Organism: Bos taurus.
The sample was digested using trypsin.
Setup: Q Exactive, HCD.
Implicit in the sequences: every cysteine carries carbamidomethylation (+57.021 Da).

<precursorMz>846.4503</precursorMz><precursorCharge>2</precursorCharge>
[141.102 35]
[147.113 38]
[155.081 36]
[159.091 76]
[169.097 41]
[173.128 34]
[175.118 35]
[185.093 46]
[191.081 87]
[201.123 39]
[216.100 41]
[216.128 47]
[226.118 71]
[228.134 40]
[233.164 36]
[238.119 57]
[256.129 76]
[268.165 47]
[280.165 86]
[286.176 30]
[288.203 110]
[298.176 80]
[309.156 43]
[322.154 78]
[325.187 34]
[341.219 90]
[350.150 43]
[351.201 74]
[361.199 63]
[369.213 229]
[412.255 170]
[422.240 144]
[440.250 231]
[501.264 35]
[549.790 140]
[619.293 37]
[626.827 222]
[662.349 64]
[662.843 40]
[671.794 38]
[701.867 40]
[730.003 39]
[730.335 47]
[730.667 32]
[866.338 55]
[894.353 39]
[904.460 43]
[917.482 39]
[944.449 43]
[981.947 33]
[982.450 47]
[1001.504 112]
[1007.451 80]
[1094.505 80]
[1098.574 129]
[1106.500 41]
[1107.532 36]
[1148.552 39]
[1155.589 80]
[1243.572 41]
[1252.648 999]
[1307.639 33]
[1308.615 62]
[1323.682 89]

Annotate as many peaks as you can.
175.12: y1 +R
361.20: y2 +W
904.46: y7
501.26: y8++ +P
1098.57: y9 +P
549.79: y9++
1155.59: y10 +G
1252.65: y11 +P
626.83: y11++
1323.68: y12 +A
662.35: y12++
169.10: b2 +AP
256.13: b3 +S
369.21: b4 +L
440.25: b5 +A
238.12: b3-H2O
351.20: b4-H2O
422.24: b5-H2O
141.10: a2
228.13: a3
341.22: a4
412.26: a5
155.08: PG internal
173.13: SL-CO internal
185.09: PS internal
201.12: SL internal
226.12: APG internal
280.17: PSL-H2O internal
298.18: PSL internal
159.09: immonium W

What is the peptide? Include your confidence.
* APSLAPGPPPFGLEWR | 0.99

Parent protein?
TAP binding protein (TAPBP, A0AAA9SIH1), residues 191 to 206.

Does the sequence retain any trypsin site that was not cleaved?
There are none.